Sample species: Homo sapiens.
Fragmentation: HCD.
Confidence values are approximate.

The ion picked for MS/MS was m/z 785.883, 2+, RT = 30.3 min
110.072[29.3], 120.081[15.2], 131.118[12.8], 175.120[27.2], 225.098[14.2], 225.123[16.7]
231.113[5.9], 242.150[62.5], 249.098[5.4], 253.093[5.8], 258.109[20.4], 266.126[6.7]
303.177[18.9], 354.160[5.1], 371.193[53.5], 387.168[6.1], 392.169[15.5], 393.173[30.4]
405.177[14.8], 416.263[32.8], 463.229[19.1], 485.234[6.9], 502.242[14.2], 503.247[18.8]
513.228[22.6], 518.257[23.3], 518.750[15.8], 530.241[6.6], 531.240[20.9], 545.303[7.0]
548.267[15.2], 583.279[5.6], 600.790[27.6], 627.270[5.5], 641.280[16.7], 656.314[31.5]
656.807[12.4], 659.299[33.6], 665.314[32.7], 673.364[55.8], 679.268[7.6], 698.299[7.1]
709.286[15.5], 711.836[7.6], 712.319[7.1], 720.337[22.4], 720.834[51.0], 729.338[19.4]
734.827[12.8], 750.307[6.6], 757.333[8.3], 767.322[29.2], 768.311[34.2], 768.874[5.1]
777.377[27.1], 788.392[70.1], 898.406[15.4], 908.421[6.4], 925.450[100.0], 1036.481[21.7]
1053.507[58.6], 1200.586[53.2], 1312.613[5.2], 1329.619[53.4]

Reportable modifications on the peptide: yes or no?
No, there is none to report.

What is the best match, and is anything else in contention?
1) IQEFQHDQELQR [very high, 99%]

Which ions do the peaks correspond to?
| m/z | ion |
|---|---|
| 110.072 | Imm-H |
| 120.081 | Imm-F |
| 175.120 | y1 |
| 225.098 | HD-CO internal |
| 225.123 | b2-NH3 |
| 242.150 | b2 |
| 253.093 | HD internal |
| 258.109 | QE internal |
| 266.126 | QH internal |
| 303.177 | y2 |
| 371.193 | b3 |
| 387.168 | QEF-H2O internal |
| 405.177 | QEF internal |
| 416.263 | y3 |
| 463.229 | y7^2+ |
| 518.257 | b4 |
| 545.303 | y4 |
| 600.790 | y9^2+ |
| 656.314 | y10-H2O^2+ |
| 665.314 | y10^2+ |
| 673.364 | y5 |
| 720.337 | y11-H2O^2+ |
| 720.834 | y11-NH3^2+ |
| 729.338 | y11^2+ |
| 777.377 | p-NH3^2+ |
| 788.392 | y6 |
| 898.406 | b7 |
| 908.421 | y7-NH3 |
| 925.450 | y7 |
| 1036.481 | y8-NH3 |
| 1053.507 | y8 |
| 1200.586 | y9 |
| 1329.619 | y10 |

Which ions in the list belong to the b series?
b2, b3, b4 and b7.